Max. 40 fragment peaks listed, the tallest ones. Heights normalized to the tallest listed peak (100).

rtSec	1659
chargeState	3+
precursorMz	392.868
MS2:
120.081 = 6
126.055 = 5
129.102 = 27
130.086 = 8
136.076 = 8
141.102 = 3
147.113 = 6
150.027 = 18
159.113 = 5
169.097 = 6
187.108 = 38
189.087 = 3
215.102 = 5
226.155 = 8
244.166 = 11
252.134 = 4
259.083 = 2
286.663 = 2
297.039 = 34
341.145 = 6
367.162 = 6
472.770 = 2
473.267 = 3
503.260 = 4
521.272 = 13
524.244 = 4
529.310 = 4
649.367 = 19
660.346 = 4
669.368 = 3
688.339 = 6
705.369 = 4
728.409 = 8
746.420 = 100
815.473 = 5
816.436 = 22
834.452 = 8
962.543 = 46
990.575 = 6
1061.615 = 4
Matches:
- ESVDPKNYPK | 0.99
PTMs: none; Molecular formula: C52H81N13O18; Explained intensity: 44%; Bond coverage: 5 of 9
Peak assignments:
147.113 y1
244.166 y2
521.272 y4
649.367 y5
746.420 y6
129.102 y1-18
130.086 y1-17
226.155 y2-18
503.260 y4-18
189.087 a2
136.076 immonium Y

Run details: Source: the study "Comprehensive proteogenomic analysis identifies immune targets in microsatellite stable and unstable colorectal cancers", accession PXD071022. Organism(s): Homo sapiens. No protease was added before measurement. Instrument: Orbitrap Ascend.